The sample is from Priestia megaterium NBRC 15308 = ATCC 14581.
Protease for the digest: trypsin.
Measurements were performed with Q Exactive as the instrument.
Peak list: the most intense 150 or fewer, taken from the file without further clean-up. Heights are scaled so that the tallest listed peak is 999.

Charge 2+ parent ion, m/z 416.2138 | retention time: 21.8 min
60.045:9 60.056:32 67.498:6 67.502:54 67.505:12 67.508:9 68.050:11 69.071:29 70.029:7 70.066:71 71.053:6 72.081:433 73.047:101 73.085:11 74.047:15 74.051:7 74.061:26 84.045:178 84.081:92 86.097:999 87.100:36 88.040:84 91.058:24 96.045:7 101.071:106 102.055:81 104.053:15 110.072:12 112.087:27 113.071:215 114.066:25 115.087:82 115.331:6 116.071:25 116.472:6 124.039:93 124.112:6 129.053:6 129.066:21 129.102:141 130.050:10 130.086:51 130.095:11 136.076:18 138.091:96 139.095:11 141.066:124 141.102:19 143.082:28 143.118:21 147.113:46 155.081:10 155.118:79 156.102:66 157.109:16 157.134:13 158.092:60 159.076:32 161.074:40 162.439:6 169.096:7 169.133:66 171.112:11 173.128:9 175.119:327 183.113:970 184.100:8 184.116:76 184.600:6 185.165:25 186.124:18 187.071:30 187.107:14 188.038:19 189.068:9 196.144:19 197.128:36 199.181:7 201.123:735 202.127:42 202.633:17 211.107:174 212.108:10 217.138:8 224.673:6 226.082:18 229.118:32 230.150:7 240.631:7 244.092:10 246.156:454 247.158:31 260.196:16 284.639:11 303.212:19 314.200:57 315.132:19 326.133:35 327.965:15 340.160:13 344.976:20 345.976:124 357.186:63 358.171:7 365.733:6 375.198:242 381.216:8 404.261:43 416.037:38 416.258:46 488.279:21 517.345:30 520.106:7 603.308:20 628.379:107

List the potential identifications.
EVDLEAR, 99%

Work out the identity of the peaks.
mz,ion
86.097,L/I immonium
201.123,a2
246.156,y2
72.081,V immonium
175.119,y1
375.198,y3
84.045,E-H2O immonium
211.107,b2-H2O
88.040,D immonium
102.055,a1
357.186,y3-H2O
158.092,y1-NH3
202.127,a2 M+1
87.100,L/I immonium M+1
326.133,b3-H2O
229.118,b2
247.158,y2 M+1
112.087,R-NH3 immonium
488.279,y4
603.308,y5
157.109,y1-H2O
73.085,V immonium M+1
212.108,b2-H2O M+1
358.171,y3-NH3

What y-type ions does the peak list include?
y1, y2, y3, y4 and y5.

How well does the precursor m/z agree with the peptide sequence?
Expected m/z 416.2140; deviation -0.4 ppm.

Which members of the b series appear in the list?
b2.

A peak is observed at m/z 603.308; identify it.
The ion y5 gives the peak at m/z 603.308; it corresponds to the last 5 residues (DLEAR), charge 1+.